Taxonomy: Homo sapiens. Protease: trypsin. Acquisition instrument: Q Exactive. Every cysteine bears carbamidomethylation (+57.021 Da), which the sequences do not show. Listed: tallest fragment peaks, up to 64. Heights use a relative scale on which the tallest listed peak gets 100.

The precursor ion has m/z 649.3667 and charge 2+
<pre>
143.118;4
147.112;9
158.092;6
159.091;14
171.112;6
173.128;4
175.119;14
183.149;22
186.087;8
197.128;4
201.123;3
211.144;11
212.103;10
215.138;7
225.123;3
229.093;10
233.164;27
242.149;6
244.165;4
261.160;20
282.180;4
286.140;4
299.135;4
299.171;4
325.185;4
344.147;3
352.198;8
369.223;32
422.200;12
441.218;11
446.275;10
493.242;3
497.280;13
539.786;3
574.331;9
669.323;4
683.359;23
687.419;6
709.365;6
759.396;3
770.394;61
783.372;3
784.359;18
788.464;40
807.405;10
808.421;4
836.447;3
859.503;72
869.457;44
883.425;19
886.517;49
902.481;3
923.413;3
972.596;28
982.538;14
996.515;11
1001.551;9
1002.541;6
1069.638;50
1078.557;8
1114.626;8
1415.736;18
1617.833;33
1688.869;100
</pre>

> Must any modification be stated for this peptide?
Negative.

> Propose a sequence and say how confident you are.
GGNPLATLQWLK
Chance of being right: 99%

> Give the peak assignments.
147.112 -> y1 | 159.091 -> immonium W | 229.093 -> b3 | 282.180 -> int(PLA) | 325.185 -> int(NPL) | 422.200 -> b5-NH3 | 446.275 -> y3 | 493.242 -> b6-NH3 | 574.331 -> y4 | 687.419 -> y5 | 788.464 -> y6 | 859.503 -> y7 | 1069.638 -> y9